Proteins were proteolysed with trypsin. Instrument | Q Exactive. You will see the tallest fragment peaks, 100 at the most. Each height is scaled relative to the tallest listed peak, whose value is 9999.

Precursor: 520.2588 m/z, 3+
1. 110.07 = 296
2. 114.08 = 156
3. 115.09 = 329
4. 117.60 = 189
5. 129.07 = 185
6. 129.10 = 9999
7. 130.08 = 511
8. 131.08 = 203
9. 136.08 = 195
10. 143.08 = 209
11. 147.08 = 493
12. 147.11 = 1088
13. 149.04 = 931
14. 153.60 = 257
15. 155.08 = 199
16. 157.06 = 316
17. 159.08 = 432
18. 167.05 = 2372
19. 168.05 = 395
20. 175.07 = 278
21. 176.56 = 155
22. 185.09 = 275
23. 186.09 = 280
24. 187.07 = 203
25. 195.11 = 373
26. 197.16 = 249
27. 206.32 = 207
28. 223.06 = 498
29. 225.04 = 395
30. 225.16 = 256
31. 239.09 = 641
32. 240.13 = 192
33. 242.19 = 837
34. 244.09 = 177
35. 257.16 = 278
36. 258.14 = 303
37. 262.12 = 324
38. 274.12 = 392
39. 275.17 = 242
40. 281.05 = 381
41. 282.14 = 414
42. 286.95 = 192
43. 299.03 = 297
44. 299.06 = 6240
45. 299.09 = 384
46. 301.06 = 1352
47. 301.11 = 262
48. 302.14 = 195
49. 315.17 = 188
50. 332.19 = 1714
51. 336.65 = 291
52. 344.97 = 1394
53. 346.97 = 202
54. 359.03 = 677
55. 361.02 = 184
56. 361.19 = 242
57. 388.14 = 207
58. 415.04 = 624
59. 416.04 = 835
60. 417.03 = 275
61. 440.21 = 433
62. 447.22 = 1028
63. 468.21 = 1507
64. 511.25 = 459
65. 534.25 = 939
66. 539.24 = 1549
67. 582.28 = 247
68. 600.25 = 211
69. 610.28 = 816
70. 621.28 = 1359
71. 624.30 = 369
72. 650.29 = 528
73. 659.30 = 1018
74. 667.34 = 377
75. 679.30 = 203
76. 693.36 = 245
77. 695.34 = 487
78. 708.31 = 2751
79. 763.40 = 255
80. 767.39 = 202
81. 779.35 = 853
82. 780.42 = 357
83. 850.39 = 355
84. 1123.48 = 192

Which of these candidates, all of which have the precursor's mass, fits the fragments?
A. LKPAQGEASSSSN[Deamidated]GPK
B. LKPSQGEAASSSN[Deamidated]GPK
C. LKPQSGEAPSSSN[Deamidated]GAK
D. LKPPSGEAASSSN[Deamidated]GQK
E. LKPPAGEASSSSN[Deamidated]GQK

Selected: D, LKPPSGEAASSSN[Deamidated]GQK. b and y ions matched to peaks: 3 for A, 3 for B, 4 for C, 13 for D and 10 for E.

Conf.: confident, 99%
Interpreted peaks: 129.10: y1-H2O, 130.08: y1-NH3, 147.11: y1, 225.16: b2-NH3, 242.19: b2, 257.16: y2-H2O, 258.14: y2-NH3, 275.17: y2, 282.14: int. PPS, 301.11: int. N[Deamidated]GQ, 302.14: y6-H2O^2, 315.17: y3-NH3, 332.19: y3, 388.14: int. SN[Deamidated]GQ, 447.22: y4, 468.21: int. PPSGE, 534.25: y5, 539.24: int. PPSGEA, 621.28: y6, 650.29: y14-H2O^2, 659.30: y14^2, 708.31: y7, 763.40: b8-NH3, 779.35: y8, 780.42: b8, 850.39: y9, 1123.48: y12